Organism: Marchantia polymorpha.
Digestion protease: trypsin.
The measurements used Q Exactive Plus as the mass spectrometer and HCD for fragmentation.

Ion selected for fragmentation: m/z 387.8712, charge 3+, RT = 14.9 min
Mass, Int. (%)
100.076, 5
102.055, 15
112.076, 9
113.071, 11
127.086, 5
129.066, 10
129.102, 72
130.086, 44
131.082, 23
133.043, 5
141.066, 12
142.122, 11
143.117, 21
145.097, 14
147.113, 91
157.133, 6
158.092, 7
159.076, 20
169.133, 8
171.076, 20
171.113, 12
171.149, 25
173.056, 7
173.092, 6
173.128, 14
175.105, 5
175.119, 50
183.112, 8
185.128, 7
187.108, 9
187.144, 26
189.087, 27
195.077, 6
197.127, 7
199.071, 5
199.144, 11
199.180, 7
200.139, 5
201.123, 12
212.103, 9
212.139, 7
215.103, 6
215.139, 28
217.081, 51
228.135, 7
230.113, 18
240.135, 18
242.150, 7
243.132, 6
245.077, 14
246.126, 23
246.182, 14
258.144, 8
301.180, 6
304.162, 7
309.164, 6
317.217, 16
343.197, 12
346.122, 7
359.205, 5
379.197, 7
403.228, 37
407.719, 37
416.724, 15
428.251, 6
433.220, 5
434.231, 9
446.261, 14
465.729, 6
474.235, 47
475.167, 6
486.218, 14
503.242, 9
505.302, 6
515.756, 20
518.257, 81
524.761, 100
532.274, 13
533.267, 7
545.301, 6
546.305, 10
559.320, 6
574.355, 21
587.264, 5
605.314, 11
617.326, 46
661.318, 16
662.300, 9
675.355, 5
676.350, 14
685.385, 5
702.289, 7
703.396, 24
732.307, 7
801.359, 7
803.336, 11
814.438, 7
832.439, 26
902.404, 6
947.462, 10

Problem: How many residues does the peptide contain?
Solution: Number of residues: 10.

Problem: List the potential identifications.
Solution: ITDEEKEAVK [99%]

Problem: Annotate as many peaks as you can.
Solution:
ion	m/z
E immonium	102.055
y1-H2O	129.102
y1-NH3	130.086
y1	147.113
a2	187.144
b2-H2O	197.127
b2	215.139
y2	246.182
y3	317.217
y6-H2O++	343.197
TDE internal	346.122
y7-H2O++	407.719
y7++	416.724
y4-H2O	428.251
y4	446.261
y8++	474.235
TDEE internal	475.167
y9-H2O++	515.756
y9++	524.761
y5	574.355
y6-H2O	685.385
y6	703.396
y7	832.439
y8	947.462

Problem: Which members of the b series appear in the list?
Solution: b2.

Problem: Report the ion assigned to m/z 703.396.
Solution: The peak at m/z 703.396 comes from y6, that is, the last 6 residues (EKEAVK), charge 1+.